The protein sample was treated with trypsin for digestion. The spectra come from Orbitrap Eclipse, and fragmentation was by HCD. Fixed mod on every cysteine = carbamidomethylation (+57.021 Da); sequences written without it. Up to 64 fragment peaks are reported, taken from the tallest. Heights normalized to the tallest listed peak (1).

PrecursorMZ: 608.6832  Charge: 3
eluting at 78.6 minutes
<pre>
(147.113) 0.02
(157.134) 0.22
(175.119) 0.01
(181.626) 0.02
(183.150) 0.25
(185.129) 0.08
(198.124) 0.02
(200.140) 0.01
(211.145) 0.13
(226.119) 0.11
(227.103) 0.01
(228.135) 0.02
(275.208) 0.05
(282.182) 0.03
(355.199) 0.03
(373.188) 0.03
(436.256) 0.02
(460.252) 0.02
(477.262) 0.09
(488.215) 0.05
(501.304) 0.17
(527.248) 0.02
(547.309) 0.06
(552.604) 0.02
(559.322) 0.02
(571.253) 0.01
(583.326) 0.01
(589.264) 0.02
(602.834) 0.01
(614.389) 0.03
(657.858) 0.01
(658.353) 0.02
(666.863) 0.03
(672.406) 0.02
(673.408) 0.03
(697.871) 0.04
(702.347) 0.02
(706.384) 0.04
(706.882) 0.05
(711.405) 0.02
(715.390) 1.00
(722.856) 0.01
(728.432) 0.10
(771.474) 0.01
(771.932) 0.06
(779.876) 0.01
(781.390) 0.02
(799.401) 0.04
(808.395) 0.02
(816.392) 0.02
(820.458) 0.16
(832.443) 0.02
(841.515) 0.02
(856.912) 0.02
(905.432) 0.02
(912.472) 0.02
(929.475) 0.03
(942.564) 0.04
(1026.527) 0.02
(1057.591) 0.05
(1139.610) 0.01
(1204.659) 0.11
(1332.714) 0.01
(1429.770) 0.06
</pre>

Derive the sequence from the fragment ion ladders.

The precursor at m/z 608.6832 with charge 3+ has a neutral mass of 1823.028 Da.

y-ion series, C-terminus onward, starting at 19.018 (water plus a proton):
y1 147.113: +128.095 = K
y2 275.208: +128.095 = K
y4 501.304: +226.096 = a gap that may be E + P (this step gives no order)
y5 614.389: +113.085 = L/I
y6 728.432: +114.043 = N
y7 841.515: +113.083 = L/I
y8 942.564: +101.049 = T
y9 1057.591: +115.027 = D
y10 1204.659: +147.068 = F
y11 1332.714: +128.055 = Q
y12 1429.770: +97.056 = P
Gap from the last y ion to MH+: 394.27 = a gap that this step does not resolve

The b-ion series, read from the N-terminus, with a start of 1.007 (one proton):
b2 185.129: +184.122 = a gap that may be A + L/I (this step gives no order)
b3 282.182: +97.053 = P

The complement of y 1429.770 lies 113.09 from b 282.182: L/I

Together the steps give {184.122}PLPQFDTLNL{226.096}KK, with each open stretch written as its mass. Read L as L or I.

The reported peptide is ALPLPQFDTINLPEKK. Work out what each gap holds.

The gap of 184.122 is AL, calculated 184.121.
The gap of 226.096 is PE, calculated 226.095.
Its calculated mass is 1823.019 Da, and the precursor gives 1823.028.

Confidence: firm
Ion assignments: y1 = 147.113; a2 = 157.134; int LP-CO = 183.150; b2 = 185.129; int PQ-CO = 198.124; int IN-CO = 200.140; int LP = 211.145; int PQ = 226.119; int PE = 227.103; int IN = 228.135; y2 = 275.208; b3 = 282.182; int PEK = 355.199; int PQF = 373.188; int PLPQ = 436.256; int PQFD = 488.215; y4 = 501.304; y14^3 = 547.309; int PLPQF = 583.326; int PQFDT = 589.264; y10^2 = 602.834; y5 = 614.389; y11-H2O^2 = 657.858; y11-NH3^2 = 658.353; y11^2 = 666.863; int PQFDTI = 702.347; y12-H2O^2 = 706.384; y12-NH3^2 = 706.882; y6-NH3 = 711.405; y12^2 = 715.390; y6 = 728.432; y13^2 = 771.932; y14^2 = 820.458; y7 = 841.515; y8 = 942.564; y9 = 1057.591; y10 = 1204.659; y11 = 1332.714; y12 = 1429.770